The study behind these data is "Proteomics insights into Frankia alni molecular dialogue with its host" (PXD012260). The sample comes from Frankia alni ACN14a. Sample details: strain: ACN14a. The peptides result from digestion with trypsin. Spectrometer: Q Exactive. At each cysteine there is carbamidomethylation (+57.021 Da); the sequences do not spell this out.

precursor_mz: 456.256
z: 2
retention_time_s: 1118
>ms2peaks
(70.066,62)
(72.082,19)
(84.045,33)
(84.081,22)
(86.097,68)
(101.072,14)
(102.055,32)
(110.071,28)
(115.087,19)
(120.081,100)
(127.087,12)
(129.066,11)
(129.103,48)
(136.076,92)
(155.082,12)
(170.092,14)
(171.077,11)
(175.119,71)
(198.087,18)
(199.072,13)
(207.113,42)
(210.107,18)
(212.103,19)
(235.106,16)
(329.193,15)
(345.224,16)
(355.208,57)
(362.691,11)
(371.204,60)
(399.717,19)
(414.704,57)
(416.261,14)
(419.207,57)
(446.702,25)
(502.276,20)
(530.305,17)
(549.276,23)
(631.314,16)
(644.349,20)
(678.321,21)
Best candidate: LGPNNAAVR
Certainty: very high, 99%
Modifications: none
Neutral mass: 910.497 Da
Peak assignments:
immonium P: 70.066
immonium V: 72.082
immonium L/I: 86.097
y1: 175.119
y3: 345.224
y7-NH3²⁺: 362.691
y7²⁺: 371.204
y8²⁺: 399.717
y4: 416.261
y5: 530.305
b6-H2O: 549.276
y6: 644.349